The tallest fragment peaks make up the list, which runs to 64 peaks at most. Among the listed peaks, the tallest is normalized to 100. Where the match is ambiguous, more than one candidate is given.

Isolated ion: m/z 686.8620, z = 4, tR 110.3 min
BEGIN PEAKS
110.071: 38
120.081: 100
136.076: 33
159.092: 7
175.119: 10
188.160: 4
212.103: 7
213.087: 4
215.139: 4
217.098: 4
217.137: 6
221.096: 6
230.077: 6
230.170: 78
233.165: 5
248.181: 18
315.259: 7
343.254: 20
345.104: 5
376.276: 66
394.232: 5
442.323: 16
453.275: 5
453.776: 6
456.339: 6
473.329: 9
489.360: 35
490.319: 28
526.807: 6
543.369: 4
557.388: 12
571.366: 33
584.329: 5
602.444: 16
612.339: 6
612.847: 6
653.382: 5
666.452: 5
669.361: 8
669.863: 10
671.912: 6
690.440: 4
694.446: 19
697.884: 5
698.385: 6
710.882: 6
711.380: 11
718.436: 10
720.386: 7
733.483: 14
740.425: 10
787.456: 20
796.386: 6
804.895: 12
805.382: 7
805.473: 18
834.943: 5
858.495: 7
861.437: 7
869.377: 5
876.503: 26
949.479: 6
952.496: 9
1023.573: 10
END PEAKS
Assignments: 376.276 y1 +K[TMT6plex] | 490.319 y2 +N | 653.382 y3 +Y | 952.496 y6 +PDS | 804.895 y11++ | 861.437 y12++ +L | 343.254 b1 +[TMT6plex]-L | 442.323 b2 +V | 571.366 b3 +E | 718.436 b4 +F | 805.473 b5 +S | 876.503 b6 +A | 1023.573 b7 +F | 796.386 y11-NH3++ | 787.456 b5-H2O | 858.495 b6-H2O | 315.259 a1 | 543.369 a3 | 690.440 a4 | 213.087 int. DP | 120.081 Imm-F | 136.076 Imm-Y | 230.170 whole tag
Suggested sequence: [TMT6plex]-LVEFSAFLEQQRDPDSYNK[TMT6plex] [0.99]
Mods: a TMT 6/10/11-plex tag on the N-terminus and a TMT 6/10/11-plex tag on K19 | Molecular formula: C118[13C]8H192N28[15N]2O38 | Error: -1.2 ppm | Taxon: Homo sapiens

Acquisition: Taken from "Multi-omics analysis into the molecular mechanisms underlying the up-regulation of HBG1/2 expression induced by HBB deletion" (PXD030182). Organism: Homo sapiens. The sample: strain: HUDEP2; material: cells; mixed conditions: wild type and HBB knockout. Enzyme used for proteolysis: trypsin. Precursors were fragmented using HCD; instrument: LTQ Orbitrap.